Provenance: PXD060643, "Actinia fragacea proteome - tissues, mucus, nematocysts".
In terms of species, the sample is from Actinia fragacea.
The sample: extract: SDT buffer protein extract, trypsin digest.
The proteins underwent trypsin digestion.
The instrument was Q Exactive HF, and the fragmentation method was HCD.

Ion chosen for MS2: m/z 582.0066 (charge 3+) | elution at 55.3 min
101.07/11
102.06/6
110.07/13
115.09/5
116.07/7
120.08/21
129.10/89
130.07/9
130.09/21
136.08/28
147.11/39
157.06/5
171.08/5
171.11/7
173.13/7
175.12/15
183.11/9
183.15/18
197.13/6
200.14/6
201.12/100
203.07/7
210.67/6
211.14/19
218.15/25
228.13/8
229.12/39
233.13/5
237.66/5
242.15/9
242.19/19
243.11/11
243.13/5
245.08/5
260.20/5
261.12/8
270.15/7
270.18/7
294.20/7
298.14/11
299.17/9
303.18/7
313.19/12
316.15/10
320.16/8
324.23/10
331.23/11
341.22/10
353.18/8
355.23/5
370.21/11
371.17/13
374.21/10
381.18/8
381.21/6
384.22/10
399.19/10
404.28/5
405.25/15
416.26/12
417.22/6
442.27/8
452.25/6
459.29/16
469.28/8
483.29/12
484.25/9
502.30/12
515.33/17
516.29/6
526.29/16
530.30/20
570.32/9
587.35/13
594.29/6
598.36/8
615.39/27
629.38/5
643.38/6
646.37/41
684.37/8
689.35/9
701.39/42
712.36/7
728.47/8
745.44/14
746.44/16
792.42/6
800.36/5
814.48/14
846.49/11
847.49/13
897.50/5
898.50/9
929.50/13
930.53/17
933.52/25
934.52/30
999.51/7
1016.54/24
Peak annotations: 101.07 [Q immonium], 129.10 [y_1-H2O+], 130.09 [y_1-NH3+], 136.08 [Y immonium], 147.11 [y_1+], 200.14 [y_2-H2O+], 201.12 [y_2-NH3+], 218.15 [y_2+], 242.19 [b_2+], 313.19 [internal QIA], 324.23 [internal PLL], 331.23 [y_3+], 370.21 [internal QQI], 371.17 [internal NQQ], 374.21 [internal YPL], 405.25 [b_3+], 442.27 [y_4-NH3+], 459.29 [y_4+], 484.25 [internal LNQQ], 502.30 [b_4+], 526.29 [internal PLLSD], 570.32 [y_5-NH3+], 587.35 [y_5+], 598.36 [b_5-NH3+], 615.39 [b_5+], 684.37 [y_6-NH3+], 701.39 [y_6+], 728.47 [b_6+], 814.48 [y_7+], 929.50 [y_8+], 930.53 [b_8+], 999.51 [y_9-NH3+], 1016.54 [y_9+]
Putative peptide: LKYPLLSDLNQQIAK
Posterior probability: 0.99
Molecular formula: C80H134N20O23 | Monoisotopic mass: 1742.9931 Da | Error: +2.8 ppm | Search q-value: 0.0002 | Protein match: thioredoxin-dependent peroxiredoxin (LOC116302337, A0A6P8IL11) | Location: 157-171 | Measured neutral mass: 1742.998 Da | Order not shown by the fragments: L1-K2
Probably mixed in: DLSTVMVLQR (2+), giving 175.12 [y_1+], 229.12 [b_2+], 303.18 [y_2+], 316.15 [b_3+], 416.26 [y_3+], 515.33 [y_4+], 646.37 [y_5+], 745.44 [y_6+], 846.49 [y_7+], 933.52 [y_8+]